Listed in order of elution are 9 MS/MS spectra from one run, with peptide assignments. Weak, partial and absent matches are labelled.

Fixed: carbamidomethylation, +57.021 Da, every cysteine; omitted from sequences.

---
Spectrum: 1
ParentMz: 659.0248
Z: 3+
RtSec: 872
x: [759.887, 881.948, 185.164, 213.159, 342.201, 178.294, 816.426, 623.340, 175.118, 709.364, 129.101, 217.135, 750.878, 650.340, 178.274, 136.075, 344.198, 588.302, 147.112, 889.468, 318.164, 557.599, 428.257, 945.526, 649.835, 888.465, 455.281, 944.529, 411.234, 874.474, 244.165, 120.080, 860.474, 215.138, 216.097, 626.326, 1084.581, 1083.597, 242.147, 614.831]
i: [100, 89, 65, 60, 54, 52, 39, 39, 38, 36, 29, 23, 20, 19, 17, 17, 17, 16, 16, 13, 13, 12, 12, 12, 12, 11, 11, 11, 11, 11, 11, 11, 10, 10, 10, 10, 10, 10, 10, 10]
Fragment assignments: y1 = 175.118; y11++ = 623.340; y13++ = 709.364; y14++ = 759.887; y15++ = 816.426; y16++ = 881.948; y16+++ = 588.302; b2 = 213.159; b3 = 344.198; y11-NH3++ = 614.831; y14-H2O++ = 750.878; a2 = 185.164; IT internal = 215.138; AVA internal = 242.147
Peptide: VIMITGDNKGTAVAICRR
Probability: 90%
Likely also present: SQRAGLQFPVGR [z=2] - b2 = 216.097; y4 = 428.257; b8 = 888.465; y9 = 944.529; b10 = 1084.581

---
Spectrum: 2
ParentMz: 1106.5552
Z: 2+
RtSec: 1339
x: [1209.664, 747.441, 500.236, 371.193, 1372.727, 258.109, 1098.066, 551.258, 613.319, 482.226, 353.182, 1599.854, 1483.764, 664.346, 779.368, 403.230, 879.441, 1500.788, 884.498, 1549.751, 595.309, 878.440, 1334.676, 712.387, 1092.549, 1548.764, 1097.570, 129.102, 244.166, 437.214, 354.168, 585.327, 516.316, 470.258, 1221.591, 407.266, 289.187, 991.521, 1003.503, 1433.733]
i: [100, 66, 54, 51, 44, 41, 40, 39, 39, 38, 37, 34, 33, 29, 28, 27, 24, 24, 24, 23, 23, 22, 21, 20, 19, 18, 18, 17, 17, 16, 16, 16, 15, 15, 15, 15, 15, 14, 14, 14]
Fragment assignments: y3 = 289.187; y4 = 403.230; y5 = 516.316; b4 = 437.214; b5 = 551.258; b6 = 664.346; b7 = 779.368; b8 = 878.440; b9 = 991.521; y1-H2O = 129.102; y16-NH3++ = 879.441
Peptide: LGEHNIDVLEGNEQFINAAK selected as M+1
Probability: 90%
Likely also present: ELQELVQYPVEHPDKFLK [z=2] - b3 = 371.193; y3 = 407.266; b4 = 500.236; b5 = 613.319; b6 = 712.387; y6 = 747.441; y7 = 884.498; y10 = 1209.664; y11 = 1372.727; y12 = 1500.788; y13 = 1599.854

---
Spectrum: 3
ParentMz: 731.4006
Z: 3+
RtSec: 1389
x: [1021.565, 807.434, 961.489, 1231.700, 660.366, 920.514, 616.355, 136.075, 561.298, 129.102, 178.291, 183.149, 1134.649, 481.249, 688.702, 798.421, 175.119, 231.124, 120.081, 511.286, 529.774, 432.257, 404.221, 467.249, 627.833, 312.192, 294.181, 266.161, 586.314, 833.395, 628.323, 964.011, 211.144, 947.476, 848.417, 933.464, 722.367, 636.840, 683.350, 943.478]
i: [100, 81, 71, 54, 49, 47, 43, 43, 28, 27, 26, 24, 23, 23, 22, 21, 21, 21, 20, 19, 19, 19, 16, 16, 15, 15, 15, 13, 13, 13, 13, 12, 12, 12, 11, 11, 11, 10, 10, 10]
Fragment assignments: y1 = 175.119; y3 = 432.257; y4 = 561.298; y5 = 660.366; y6 = 807.434; y6++ = 404.221; y7 = 920.514; y8 = 1021.565; y8++ = 511.286; y9 = 1134.649; y10 = 1231.700; y10++ = 616.355; y16++ = 964.011; y17+++ = 688.702; b2 = 266.161; b4 = 481.249; b5 = 628.323; b7 = 798.421; b8 = 961.489; b9++ = 529.774; b10++ = 586.314; b11++ = 636.840; b8-H2O = 943.478; b11-H2O++ = 627.833; PI-CO internal = 183.149; PI internal = 211.144; PIT-H2O internal = 294.181; PIT internal = 312.192; imm. F = 120.081; imm. Y = 136.075
Peptide: KHSQFIGYPITLFVEKER
Probability: 99%

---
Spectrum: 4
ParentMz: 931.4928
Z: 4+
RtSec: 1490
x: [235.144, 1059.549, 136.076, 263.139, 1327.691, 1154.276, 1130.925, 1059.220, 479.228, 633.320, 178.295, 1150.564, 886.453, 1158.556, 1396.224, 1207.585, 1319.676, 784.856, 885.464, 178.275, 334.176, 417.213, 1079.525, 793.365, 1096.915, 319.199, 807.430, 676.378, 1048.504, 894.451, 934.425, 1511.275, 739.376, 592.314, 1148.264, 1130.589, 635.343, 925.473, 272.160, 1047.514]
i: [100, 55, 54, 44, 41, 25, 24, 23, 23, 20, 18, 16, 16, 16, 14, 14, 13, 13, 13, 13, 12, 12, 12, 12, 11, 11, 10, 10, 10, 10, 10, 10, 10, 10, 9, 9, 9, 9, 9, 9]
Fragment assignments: y6 = 633.320; y8 = 934.425; y23++ = 1327.691; y23+++ = 885.464; y24++ = 1396.224; y28+++ = 1059.220; y29+++ = 1096.915; y30+++ = 1130.589; y31+++ = 1154.276; b2 = 263.139; b3 = 334.176; b4-H2O = 417.213; a2 = 235.144; VAT internal = 272.160; imm. Y = 136.076; y28+++ isotope = 1059.549; y30+++ isotope = 1130.925
Peptide: YVATLGVEVHPLVFHTNRGPIKFNVWDTAGQEK
Probability: 90%
Likely also present: HTGPGILSMANAGPNTNGSQFFICTAK [z=3] - y3 = 319.199; y4 = 479.228; y5 = 592.314; b7 = 676.378; y6 = 739.376; y7 = 886.453; b9 = 894.451; b11 = 1079.525; b12 = 1150.564; y10 = 1158.556; b13 = 1207.585

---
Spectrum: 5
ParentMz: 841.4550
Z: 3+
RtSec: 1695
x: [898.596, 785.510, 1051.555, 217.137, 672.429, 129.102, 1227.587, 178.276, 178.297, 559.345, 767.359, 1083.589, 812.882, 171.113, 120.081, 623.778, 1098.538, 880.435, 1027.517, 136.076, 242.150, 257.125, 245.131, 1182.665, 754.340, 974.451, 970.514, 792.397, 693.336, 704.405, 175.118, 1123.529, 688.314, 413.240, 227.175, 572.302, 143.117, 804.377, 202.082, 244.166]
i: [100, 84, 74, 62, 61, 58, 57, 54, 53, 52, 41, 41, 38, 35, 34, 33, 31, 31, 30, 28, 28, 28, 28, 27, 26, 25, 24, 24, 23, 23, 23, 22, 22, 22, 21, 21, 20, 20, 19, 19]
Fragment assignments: y5 = 559.345; y6 = 672.429; y7 = 785.510; y8 = 898.596; b2 = 171.113; b3 = 242.150; b7 = 693.336; b8 = 792.397; b17++ = 812.882; y1-H2O = 129.102; b16-H2O++ = 754.340; a2 = 143.117; IIGE internal = 413.240
Peptide: VAAAQDHVTGDGTTSNVLIIGELLK
Probability: 90%

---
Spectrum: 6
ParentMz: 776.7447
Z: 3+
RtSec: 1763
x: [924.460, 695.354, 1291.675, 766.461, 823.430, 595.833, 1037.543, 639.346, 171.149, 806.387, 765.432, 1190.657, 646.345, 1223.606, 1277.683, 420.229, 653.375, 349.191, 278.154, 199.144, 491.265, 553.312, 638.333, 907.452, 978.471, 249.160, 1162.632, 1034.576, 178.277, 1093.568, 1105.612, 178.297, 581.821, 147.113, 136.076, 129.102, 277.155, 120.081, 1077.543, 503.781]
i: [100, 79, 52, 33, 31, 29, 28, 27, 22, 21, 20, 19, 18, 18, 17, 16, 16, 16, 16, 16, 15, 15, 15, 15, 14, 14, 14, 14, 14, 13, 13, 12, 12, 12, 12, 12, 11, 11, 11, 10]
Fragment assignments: y1 = 147.113; y2 = 278.154; y3 = 349.191; y4 = 420.229; y5 = 491.265; y6 = 638.333; y7 = 695.354; y9 = 924.460; y10 = 1037.543; y12 = 1223.606; b2 = 199.144; b6 = 653.375; b7 = 766.461; b10 = 1034.576; b11 = 1105.612; b11++ = 553.312; b12 = 1162.632; b12++ = 581.821; b13 = 1291.675; b13++ = 646.345; y1-H2O = 129.102; y8-NH3 = 806.387; a2 = 171.149; imm. F = 120.081
Peptide: VVGFHLLGPNAGEITQGFAAAMK
Probability: 99%

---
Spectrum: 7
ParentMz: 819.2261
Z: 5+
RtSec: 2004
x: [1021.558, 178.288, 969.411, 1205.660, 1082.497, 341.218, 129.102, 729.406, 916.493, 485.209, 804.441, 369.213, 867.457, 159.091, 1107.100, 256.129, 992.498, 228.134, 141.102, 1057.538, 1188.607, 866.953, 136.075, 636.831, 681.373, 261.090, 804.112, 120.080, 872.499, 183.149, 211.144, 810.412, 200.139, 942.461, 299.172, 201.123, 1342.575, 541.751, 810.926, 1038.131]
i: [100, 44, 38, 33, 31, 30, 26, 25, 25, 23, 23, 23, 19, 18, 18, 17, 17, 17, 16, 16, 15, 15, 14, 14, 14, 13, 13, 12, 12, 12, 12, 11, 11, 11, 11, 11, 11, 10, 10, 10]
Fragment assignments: y6 = 729.406; y14++ = 866.953; y15++ = 916.493; y17++ = 1021.558; y17+++ = 681.373; y21++ = 1205.660; y21+++ = 804.112; b9 = 969.411; b9++ = 485.209; b10 = 1082.497; b10++ = 541.751; b12 = 1342.575; LP-CO internal = 183.149; LN-CO internal = 200.139; LP internal = 211.144; LN internal = 228.134; PTG internal = 256.129; ME internal = 261.090; LNL internal = 341.218; LPTG internal = 369.213; imm. Y = 136.075; y21+++ isotope = 804.441; y14++ isotope = 867.457
Peptide: HLEGMSDQAIMELNLPTGIPIVYELDQNLKPTKPMR
Probability: 60%

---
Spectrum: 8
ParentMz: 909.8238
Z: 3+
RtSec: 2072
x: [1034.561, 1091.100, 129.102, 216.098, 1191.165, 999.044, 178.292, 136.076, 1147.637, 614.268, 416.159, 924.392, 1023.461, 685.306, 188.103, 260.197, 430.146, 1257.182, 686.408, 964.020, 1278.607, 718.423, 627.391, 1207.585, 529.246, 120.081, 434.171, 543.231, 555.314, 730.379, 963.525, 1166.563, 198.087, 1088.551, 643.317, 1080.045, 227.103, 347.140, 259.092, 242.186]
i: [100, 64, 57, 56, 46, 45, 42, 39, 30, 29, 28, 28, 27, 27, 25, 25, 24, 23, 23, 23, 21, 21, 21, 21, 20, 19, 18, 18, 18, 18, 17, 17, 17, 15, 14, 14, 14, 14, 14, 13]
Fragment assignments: y2 = 260.197; y6 = 686.408; y18++ = 963.525; y19++ = 999.044; y20++ = 1034.561; y21++ = 1091.100; y22++ = 1147.637; y23++ = 1191.165; b2 = 216.098; b3 = 347.140; b4 = 434.171; y2-H2O = 242.186; b2-H2O = 198.087; b4-H2O = 416.159; b5-H2O = 529.246; b6-NH3 = 643.317; a2 = 188.103; PSELK internal = 555.314; y18++ isotope = 964.020
Peptide: NTMSLLAANNLLAGLRGEAMPSELKL
Probability: 90%

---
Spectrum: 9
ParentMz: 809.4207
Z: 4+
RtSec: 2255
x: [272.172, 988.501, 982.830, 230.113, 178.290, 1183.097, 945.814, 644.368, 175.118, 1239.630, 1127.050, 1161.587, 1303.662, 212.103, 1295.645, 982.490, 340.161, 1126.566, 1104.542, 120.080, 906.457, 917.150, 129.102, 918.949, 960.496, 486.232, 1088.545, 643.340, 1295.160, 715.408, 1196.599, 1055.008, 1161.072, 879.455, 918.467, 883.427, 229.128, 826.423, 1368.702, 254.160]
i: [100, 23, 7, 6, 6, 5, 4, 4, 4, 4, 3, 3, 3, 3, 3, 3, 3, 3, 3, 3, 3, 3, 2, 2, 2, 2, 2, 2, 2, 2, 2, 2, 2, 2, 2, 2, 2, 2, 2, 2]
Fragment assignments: y1 = 175.118; y2 = 272.172; y6 = 715.408; y23+++ = 879.455; y24+++ = 917.150; b3 = 230.113; b5 = 486.232; b19++ = 1055.008; b20++ = 1104.542; b21++ = 1161.072; b22++ = 1196.599; b27+++ = 988.501; y2-H2O = 254.160; b3-H2O = 212.103; b4-H2O = 340.161
Peptide: GATQQILDEAERSLHDALCVLAQTVKDPR
Probability: 90%

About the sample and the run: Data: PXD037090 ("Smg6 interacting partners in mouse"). The sample analysed here came from Mus musculus. The study asks how the NMD endonuclease SMG6 acts in male germ cells and whether it links to the chromatoid body and the piRNA pathway. Testis lysates from adult mice were immunoprecipitated with anti-SMG6, anti-SMG7 or rabbit IgG control, and the bound proteins were identified by mass spectrometry. The proteins underwent trypsin digestion. Tandem mass spectra were obtained on LTQ Orbitrap Elite by means of HCD fragmentation.